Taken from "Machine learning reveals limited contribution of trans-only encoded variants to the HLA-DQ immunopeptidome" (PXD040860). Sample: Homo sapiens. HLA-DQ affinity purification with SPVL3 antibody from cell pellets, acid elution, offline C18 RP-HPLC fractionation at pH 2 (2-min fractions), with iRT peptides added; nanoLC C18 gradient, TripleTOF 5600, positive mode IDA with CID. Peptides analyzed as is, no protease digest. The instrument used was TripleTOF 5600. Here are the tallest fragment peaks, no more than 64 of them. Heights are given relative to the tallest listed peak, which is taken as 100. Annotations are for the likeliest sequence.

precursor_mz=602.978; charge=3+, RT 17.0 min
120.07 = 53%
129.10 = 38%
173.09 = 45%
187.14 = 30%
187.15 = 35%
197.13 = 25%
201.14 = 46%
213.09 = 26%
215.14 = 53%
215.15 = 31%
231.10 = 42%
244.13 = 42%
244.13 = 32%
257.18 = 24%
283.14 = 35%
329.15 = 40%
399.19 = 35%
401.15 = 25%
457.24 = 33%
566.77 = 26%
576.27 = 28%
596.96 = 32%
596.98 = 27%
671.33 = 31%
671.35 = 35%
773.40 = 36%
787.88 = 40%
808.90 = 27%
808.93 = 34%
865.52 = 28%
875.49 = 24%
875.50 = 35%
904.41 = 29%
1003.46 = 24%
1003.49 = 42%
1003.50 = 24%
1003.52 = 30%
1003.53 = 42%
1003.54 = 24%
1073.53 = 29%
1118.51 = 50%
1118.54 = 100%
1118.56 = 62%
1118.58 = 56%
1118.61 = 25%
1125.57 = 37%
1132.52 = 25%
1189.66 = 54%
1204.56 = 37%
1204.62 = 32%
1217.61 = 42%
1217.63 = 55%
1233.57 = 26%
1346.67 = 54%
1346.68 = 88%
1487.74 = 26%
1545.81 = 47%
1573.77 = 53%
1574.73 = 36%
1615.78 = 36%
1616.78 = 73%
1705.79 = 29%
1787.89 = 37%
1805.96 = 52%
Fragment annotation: 120.07 -> y1; 173.09 -> y2-18; 187.15 -> a2; 197.13 -> b2-18; 215.14 -> b2; 244.13 -> y3-18; 329.15 -> int EAQ; 457.24 -> int EAQK; 596.96 -> parent-18(3+); 671.33 -> y7-18; 671.35 -> b6; 773.40 -> b14(2+); 787.88 -> y15-18(2+); 808.90 -> b15(2+); 875.49 -> b8; 1003.52 -> b9; 1118.51 -> y11-18; 1118.54 -> b10; 1217.61 -> b11; 1346.67 -> b12; 1545.81 -> b14; 1574.73 -> y15-18; 1616.78 -> b15
Peptide call: LTEAQKGFQDVEAQAAT
Certainty: 99%
Next best: n/a
PTMs: none
Formula: C77H123N21O29
Theoretical neutral mass: 1805.8796 Da
Intensity explained: 40%
Backbone bonds with an ion: 10 of 16
Protein match: Bone marrow stromal antigen 2 (BST2, Q10589)
Organism: Homo sapiens
Neutral mass: 1805.912 Da